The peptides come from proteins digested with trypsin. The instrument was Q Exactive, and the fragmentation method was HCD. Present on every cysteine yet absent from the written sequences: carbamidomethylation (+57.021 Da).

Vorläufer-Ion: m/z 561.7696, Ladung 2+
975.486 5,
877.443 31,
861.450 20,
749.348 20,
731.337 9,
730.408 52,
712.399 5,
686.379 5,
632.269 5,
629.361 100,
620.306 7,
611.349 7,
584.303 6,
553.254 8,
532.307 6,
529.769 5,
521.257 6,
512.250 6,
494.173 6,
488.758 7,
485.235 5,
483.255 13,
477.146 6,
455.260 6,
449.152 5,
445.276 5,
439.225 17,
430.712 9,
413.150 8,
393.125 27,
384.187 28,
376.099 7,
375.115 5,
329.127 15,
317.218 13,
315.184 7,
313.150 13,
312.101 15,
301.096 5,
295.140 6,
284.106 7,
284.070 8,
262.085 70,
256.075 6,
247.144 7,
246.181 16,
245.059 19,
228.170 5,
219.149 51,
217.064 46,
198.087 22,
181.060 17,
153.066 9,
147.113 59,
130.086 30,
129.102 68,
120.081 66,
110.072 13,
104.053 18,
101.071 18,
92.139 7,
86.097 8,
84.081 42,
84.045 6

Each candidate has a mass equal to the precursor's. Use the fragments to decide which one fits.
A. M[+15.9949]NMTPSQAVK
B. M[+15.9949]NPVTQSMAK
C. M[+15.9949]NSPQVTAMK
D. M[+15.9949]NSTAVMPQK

Candidate A.

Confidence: 99%
Marked peaks: imm Q-NH3 at 84.045; imm K-NH3 at 84.081; imm Q at 101.071; imm M at 104.053; y1-H2O at 129.102; y1-NH3 at 130.086; y1 at 147.113; b2-CH4SO at 198.087; y2-H2O at 228.170; b2-NH3 at 245.059; y2 at 246.181; b2 at 262.085; int(PSQ-H2O) at 295.140; int(PSQ) at 313.150; y6++ at 315.184; y3 at 317.218; b3-CH4SO at 329.127; b3-H2O at 375.115; b3-NH3 at 376.099; int(PSQA) at 384.187; b3 at 393.125; y4 at 445.276; b4-NH3 at 477.146; int(PSQAV) at 483.255; b4 at 494.173; precursor-CH4SO++ at 529.769; y5 at 532.307; precursor-NH3++ at 553.254; y6-H2O at 611.349; y6 at 629.361; y7-H2O at 712.399; y7 at 730.408; y8 at 861.450; y9 at 975.486